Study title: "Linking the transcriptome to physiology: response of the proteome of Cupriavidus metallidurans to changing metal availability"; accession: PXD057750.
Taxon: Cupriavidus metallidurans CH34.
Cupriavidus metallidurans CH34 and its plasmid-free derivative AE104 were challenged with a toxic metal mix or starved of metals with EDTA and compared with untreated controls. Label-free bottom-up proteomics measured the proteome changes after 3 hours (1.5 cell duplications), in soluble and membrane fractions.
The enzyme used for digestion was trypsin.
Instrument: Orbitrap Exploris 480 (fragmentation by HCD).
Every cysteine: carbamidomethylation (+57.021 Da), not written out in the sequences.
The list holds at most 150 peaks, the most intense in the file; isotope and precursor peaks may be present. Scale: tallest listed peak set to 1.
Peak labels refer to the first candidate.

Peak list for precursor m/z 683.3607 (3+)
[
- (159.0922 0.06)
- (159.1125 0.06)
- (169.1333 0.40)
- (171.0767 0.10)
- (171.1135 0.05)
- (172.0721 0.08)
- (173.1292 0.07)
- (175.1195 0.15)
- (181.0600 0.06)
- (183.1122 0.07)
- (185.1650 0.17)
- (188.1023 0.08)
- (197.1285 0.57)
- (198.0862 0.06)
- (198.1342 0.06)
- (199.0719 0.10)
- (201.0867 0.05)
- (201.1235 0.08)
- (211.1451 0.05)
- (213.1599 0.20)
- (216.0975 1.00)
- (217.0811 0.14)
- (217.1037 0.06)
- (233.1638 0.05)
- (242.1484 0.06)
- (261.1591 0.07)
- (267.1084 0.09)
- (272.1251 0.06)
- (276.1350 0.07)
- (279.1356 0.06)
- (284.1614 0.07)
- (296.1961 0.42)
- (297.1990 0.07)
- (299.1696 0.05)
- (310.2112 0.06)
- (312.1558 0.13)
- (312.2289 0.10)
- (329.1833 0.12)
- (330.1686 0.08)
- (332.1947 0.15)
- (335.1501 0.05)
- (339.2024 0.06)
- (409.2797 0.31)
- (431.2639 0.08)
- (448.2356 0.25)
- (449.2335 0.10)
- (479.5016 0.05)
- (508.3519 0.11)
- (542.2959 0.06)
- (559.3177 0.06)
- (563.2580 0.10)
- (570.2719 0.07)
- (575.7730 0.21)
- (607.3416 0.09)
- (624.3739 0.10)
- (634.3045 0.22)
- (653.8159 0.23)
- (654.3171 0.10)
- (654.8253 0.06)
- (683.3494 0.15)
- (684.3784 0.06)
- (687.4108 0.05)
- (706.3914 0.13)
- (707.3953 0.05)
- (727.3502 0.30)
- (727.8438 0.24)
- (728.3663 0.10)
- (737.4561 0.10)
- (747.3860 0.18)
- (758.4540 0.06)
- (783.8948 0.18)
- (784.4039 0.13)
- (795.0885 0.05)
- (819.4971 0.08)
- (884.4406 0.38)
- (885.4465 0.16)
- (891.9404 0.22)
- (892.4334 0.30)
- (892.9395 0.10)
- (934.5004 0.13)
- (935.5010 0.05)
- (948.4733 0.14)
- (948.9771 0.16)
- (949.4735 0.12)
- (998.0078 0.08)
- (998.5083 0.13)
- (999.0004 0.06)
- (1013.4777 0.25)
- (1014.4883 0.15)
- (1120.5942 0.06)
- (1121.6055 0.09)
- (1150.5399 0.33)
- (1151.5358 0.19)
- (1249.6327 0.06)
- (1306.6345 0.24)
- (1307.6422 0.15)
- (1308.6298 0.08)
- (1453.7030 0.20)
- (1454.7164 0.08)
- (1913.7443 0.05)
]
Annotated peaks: 332.1947 is y(3) +GQK, 431.2639 is y(4) +V, 559.3177 is y(5) +Q, 706.3914 is y(6) +F, 934.5004 is y(8) +DL, 1120.5942 is y(10) +SV, 272.1251 is b(3) +AAE, 728.3663 is b(8), 542.2959 is y(5)-NH3, 707.3953 is y(6)+i, 935.5010 is y(8)+i
Ranking:
1. AAELQAGSSLSVDLFQVGQK: strong
PTMs: none | Elemental formula: C89H146N24O31 | Monoisotopic mass: 2047.0586 Da | Error: +0.8 ppm | Explained intensity: 7% | Bonds covered: 8 of 19 | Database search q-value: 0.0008 | Protein: Large ribosomal subunit protein uL3 (rplC, Q1LI37) | Position in protein: 90-109 | Precursor neutral mass: 2047.060 Da | Order not shown by the fragments: A1-E3, L4-S8, S9-L10, S11-V12, D13-L14, G18-K20
Apparently also in the isolation window: TNLPVVLVISEIFGVHEHIADICR [z=4] - 175.1195 is y(1), 216.0975 is b(2), 329.1833 is b(3), 335.1501 is y(2), 448.2356 is y(3), 624.3739 is b(6), 634.3045 is y(5), 737.4561 is b(7), 747.3860 is y(6), 884.4406 is y(7), 1150.5399 is y(9), 1306.6345 is y(11), 1453.7030 is y(12)